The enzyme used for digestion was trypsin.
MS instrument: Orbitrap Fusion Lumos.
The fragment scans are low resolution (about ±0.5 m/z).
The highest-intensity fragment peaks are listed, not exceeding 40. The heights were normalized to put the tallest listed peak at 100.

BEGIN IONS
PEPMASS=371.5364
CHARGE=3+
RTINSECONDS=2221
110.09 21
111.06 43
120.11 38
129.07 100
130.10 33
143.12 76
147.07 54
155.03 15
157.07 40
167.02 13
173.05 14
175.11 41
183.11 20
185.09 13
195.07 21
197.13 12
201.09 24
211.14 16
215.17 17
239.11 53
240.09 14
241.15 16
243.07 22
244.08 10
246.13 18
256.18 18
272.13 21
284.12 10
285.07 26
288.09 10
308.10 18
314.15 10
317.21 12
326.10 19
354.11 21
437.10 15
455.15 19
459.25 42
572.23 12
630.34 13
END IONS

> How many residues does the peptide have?
10 residues long.

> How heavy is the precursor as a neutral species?
The neutral mass is 1111.587 Da, from (m/z − 1.00728) × 3.

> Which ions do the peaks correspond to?
ion	m/z
imm(H)	110.09
b2^2	120.11
y1-H2O	129.07
y1	147.07
a2	211.14
b2	239.11
y2	246.13
b3-H2O	308.10
y3	317.21
b3	326.10
b4-H2O	437.10
b4	455.15

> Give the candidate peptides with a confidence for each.
THSEVLEAVK (99%)

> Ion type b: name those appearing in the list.
b2, b3 and b4.

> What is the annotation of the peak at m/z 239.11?
The identity of the m/z 239.11 peak is b2: the first 2 residues (TH), charge 1+.

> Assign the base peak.
The peak at m/z 129.07 is the ion y1-H2O, which here means the last residue (K), charge 1+ after loss of water.